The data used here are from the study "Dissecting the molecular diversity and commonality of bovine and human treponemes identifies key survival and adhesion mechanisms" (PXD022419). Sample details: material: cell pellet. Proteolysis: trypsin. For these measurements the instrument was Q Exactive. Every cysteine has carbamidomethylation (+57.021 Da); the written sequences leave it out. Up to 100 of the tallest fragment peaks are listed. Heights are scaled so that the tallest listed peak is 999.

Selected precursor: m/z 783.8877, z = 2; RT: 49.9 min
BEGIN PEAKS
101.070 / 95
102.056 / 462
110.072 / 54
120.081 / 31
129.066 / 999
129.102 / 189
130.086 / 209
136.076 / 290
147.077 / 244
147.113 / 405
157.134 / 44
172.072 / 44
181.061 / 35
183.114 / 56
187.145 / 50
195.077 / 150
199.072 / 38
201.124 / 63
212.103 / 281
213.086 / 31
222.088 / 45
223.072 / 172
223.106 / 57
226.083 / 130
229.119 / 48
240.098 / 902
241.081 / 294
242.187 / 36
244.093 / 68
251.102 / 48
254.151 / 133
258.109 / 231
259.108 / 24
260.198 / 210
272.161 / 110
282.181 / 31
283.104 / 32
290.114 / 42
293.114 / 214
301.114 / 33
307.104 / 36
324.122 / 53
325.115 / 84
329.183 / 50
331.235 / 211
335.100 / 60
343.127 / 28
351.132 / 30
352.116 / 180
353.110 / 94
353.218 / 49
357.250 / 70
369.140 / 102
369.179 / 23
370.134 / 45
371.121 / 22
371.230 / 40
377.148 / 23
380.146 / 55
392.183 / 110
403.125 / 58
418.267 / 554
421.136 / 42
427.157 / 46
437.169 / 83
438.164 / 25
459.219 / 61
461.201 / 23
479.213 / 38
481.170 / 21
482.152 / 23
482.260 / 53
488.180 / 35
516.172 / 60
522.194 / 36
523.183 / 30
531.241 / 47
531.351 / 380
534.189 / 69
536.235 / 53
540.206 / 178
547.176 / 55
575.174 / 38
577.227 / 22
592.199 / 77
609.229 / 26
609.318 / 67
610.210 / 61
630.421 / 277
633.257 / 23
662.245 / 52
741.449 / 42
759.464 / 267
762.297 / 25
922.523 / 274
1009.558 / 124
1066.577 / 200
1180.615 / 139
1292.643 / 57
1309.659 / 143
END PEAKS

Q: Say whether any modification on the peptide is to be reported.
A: No.

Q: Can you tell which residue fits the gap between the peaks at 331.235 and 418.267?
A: It works out to 87.032, which fits serine (S) (residue mass 87.032).

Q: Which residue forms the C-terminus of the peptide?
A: Lysine, K.

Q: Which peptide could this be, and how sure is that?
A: EQENGSYEVLSAIK
Confidence: confident

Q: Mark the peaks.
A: 101.070 -> immonium Q, 102.056 -> a(1), 129.102 -> y(1)-H2O, 130.086 -> y(1)-NH3, 136.076 -> immonium Y, 147.113 -> y(1), 172.072 -> internal NG, 183.114 -> internal LS-H2O, 201.124 -> internal LS, 223.106 -> internal SY-CO, 226.083 -> internal EN-H2O, 229.119 -> internal EV, 240.098 -> b(2)-H2O, 241.081 -> b(2)-NH3, 242.187 -> y(2)-H2O, 244.093 -> internal EN, 251.102 -> internal SY, 254.151 -> internal LSA-H2O, 258.109 -> b(2), 260.198 -> y(2), 272.161 -> internal LSA, 283.104 -> internal ENG-H2O, 293.114 -> internal YE, 301.114 -> internal ENG, 331.235 -> y(3), 369.140 -> b(3)-H2O, 371.230 -> y(7)-H2O 2+, 380.146 -> internal SYE, 392.183 -> internal YEV, 418.267 -> y(4), 437.169 -> internal GSYE, 479.213 -> internal SYEV, 531.351 -> y(5), 540.206 -> b(5)-H2O, 630.421 -> y(6), 741.449 -> y(7)-H2O, 759.464 -> y(7), 922.523 -> y(8), 1009.558 -> y(9), 1066.577 -> y(10), 1180.615 -> y(11), 1292.643 -> y(12)-NH3, 1309.659 -> y(12)